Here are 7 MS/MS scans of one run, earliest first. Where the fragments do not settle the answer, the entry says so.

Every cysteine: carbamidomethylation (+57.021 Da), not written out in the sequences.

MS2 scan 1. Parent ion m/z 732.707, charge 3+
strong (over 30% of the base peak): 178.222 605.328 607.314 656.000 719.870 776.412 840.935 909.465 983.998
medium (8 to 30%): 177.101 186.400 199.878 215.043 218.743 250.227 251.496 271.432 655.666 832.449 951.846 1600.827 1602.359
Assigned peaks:
- y13 2+, 719.870
- y14 2+, 776.412
- y16 2+, 909.465
- y17 3+, 655.666
- b15 2+, 840.935
- y17 3+ iso1, 656.000
Likeliest peptide: MVFHEITEPAIRNAAENPR with an M+1 precursor
Estimated probability: 0.60

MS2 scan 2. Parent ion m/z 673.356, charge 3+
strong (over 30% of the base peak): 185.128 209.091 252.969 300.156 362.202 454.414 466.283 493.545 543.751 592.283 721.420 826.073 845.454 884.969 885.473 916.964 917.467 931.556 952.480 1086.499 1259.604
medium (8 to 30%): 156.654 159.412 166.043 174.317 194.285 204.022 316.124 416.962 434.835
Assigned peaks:
- y3, 362.202
- y6, 721.420
- y8, 931.556
- y8 2+, 466.283
- y17 2+, 916.964
- y18 2+, 952.480
- b2, 185.128
- b3, 300.156
- b11, 1086.499
- b11 2+, 543.751
- b12 2+, 592.283
- y17-CH4SO 2+, 884.969
- y17-CH4SO 2+ iso1, 885.473
- y17 2+ iso1, 917.467
Likeliest peptide: IADSM[Oxidation]GRAPGNPLFIVSQK with an M+1 precursor
Estimated probability: 0.65
Alternatives: IADSMGRAP[Oxidation]GNPLFIVSQK with an M+1 precursor (0.25)
The fragments leave the site open.

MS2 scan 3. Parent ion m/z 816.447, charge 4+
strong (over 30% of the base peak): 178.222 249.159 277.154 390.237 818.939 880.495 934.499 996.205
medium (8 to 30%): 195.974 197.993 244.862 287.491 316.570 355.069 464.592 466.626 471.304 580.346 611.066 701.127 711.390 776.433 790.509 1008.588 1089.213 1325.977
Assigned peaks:
- y8, 880.495
- y9, 1008.588
- y13 2+, 711.390
- y16 2+, 818.939
- y27 3+, 934.499
- b2, 277.154
- b3, 390.237
- a2, 249.159
Likeliest peptide: YIIAPQGLKQGDVIESGANADIKPGNNLPLR with an M+1 precursor
Estimated probability: 0.60

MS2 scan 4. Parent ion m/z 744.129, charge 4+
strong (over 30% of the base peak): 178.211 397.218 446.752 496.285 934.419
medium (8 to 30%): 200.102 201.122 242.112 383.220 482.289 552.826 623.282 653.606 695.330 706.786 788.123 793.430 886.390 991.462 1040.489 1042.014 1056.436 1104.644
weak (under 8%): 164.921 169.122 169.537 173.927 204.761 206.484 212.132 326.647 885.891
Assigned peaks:
- y7, 695.330
- y18 2+, 885.891
- y19 2+, 934.419
- y19 3+, 623.282
- y21 2+, 1040.489
- b7, 793.430
- b7 2+, 397.218
- b8 2+, 446.752
- b9 2+, 496.285
- b10, 1104.644
- b10 2+, 552.826
- a2, 201.122
- PGS internal, 242.112
- y18 2+ iso1, 886.390
Likeliest peptide: DIASRLHVVLPGSPNRGMFGGDGAYGEAK with an M+2 precursor
Estimated probability: 0.60

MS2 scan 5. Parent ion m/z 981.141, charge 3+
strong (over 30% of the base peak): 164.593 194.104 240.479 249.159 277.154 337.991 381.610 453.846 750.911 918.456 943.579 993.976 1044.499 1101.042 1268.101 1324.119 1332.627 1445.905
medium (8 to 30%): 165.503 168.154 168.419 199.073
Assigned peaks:
- y9, 918.456
- y18 2+, 993.976
- y19 2+, 1044.499
- y20 2+, 1101.042
- y23 2+, 1268.101
- y24 2+, 1332.627
- b2, 277.154
- y24-NH3 2+, 1324.119
- a2, 249.159
Likeliest peptide: LYENGYITYMRTDSTTLSESAINAAR with an M+1 precursor
Estimated probability: 0.60

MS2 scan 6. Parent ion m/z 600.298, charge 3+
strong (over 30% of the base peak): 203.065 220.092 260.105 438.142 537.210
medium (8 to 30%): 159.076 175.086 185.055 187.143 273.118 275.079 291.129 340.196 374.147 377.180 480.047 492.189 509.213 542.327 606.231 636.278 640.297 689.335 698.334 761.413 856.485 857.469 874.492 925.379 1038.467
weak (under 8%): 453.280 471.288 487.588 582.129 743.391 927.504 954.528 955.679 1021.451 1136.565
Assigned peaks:
- y2, 220.092
- y3, 291.129
- y7, 761.413
- y8, 874.492
- b2, 260.105
- b3, 374.147
- b4, 537.210
- b5, 636.278
- b7, 925.379
- b8, 1038.467
- b11 2+, 698.334
- y2-NH3, 203.065
- y3-H2O, 273.118
- y8-H2O, 856.485
- y8-NH3, 857.469
- b11-H2O 2+, 689.335
- a4, 509.213
- AS internal, 159.076
- CN internal, 275.079
- NYV internal, 377.180
- CNY internal, 438.142
- IKQT internal, 471.288
Likeliest peptide: VCNYVSW[Oxidation]IKQTIASN
Estimated probability: 0.75

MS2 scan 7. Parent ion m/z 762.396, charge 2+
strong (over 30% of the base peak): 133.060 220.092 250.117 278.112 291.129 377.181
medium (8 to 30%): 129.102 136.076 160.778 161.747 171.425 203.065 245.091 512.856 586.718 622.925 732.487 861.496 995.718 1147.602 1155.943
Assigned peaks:
- y1, 133.060
- y2, 220.092
- y3, 291.129
- y10, 1147.602
- b2, 278.112
- b3, 377.181
- y2-NH3, 203.065
- a2, 250.117
- imm Y, 136.076
Likeliest peptide: NYVSWIKQTIASN
Estimated probability: 0.90
Molecular formula: C69H106N18O21

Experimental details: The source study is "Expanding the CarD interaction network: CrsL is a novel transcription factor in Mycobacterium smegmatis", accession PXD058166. The sample was sourced from Mycolicibacterium smegmatis. Anti-FLAG M2 resin immunoprecipitation from lysates, elution with 3x FLAG peptide, tryptic digestion; nanoLC on Acclaim PepMap100 50 cm column coupled to Orbitrap Fusion Lumos, label-free. Conditions of this sample: material: cells; genotype: wild type (untagged); time: exponential phase (6 h); medium: Middlebrook 7H9 with 0.2% glycerol and 0.05% Tween 80; extract: anti-FLAG immunoprecipitation eluate. Proteins were digested with trypsin. Data were collected with HCD fragmentation on Orbitrap Fusion Lumos.